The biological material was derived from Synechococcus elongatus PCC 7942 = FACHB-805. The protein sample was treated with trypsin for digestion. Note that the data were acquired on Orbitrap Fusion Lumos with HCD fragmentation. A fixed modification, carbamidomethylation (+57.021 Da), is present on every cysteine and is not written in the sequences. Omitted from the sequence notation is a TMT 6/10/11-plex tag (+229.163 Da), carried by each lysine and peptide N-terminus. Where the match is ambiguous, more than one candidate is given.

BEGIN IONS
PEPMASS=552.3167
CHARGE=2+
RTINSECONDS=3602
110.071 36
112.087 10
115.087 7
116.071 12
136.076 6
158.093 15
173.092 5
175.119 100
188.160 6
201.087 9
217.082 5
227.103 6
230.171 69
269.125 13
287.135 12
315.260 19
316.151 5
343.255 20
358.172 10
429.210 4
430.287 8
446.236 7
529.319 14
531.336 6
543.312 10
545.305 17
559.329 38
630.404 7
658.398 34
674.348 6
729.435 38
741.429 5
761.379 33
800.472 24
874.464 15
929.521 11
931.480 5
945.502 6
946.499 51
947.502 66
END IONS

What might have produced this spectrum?
  LSEVAAER (confidence 0.99)

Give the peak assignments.
| m/z | ion |
|---|---|
| 112.087 | R-NH3 immonium |
| 158.093 | y1-NH3 |
| 173.092 | internal AE-CO |
| 175.119 | y1 |
| 201.087 | internal AE |
| 217.082 | internal SE |
| 230.171 | cleaved tag |
| 287.135 | y2-NH3 |
| 315.260 | a1 |
| 316.151 | internal SEV |
| 343.255 | b1 |
| 358.172 | y3-NH3 |
| 429.210 | y4-NH3 |
| 430.287 | b2 |
| 446.236 | y4 |
| 531.336 | a3 |
| 543.312 | precursor-H2O²⁺ |
| 545.305 | y5 |
| 559.329 | b3 |
| 630.404 | a4 |
| 658.398 | b4 |
| 674.348 | y6 |
| 729.435 | b5 |
| 761.379 | y7 |
| 800.472 | b6 |
| 929.521 | b7 |